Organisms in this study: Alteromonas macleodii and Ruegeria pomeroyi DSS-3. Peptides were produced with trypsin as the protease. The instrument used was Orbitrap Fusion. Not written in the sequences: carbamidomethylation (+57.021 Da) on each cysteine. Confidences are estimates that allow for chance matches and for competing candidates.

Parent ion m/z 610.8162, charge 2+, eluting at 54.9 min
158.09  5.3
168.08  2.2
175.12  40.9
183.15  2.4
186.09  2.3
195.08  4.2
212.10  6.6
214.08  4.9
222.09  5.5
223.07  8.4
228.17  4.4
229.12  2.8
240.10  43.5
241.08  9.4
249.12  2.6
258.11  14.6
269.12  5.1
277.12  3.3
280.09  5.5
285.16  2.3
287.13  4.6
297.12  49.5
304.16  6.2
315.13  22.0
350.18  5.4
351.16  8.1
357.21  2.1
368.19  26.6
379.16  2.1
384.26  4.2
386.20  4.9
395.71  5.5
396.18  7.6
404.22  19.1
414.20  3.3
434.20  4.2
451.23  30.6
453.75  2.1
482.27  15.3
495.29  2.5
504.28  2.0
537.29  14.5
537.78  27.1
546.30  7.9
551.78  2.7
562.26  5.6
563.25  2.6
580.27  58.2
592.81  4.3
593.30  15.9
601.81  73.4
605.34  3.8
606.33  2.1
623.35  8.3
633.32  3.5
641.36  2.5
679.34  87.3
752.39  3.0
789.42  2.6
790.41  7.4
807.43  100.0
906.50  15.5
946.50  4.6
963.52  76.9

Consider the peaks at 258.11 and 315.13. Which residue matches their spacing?
Taking the difference yields 57.02, in agreement with glycine (G), residue mass 57.02.

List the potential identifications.
EQGVKVEFER, probability 99%

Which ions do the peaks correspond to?
807.43 y6, 679.34 y5, 963.52 y8, 601.81 precursor-H2O++, 580.27 y4, 297.12 b3-H2O, 240.10 b2-H2O, 175.12 y1, 451.23 y3, 537.78 y9-NH3++, 315.13 b3, 404.22 y6++, 906.50 y7, 482.27 y8++, 258.11 b2, 537.29 y9-H2O++, 241.08 b2-NH3, 623.35 b6-H2O, 546.30 y9++, 396.18 b4-H2O, 790.41 y6-NH3, 304.16 y2, 562.26 y4-H2O, 395.71 y6-NH3++, 158.09 y1-NH3, 386.20 a4, 946.50 y8-NH3, 287.13 a3, 228.17 int. VK, 384.26 int. GVKV, 434.20 y3-NH3, 414.20 b4, 277.12 int. EF, 752.39 b7-H2O, 229.12 int. VE, 789.42 y6-H2O, 249.12 int. EF-CO, 641.36 b6, 186.09 int. QG, 285.16 int. QGV, 357.21 int. KVE, 453.75 y7++, 504.28 int. KVEF

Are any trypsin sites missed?
It contains 1, located after K5.

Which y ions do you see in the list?
y1, y2, y3, y4, y5, y6, y7, y8 and y9.

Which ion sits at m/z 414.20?
m/z 414.20 is due to b4, that is, the first 4 residues (EQGV), charge 1+.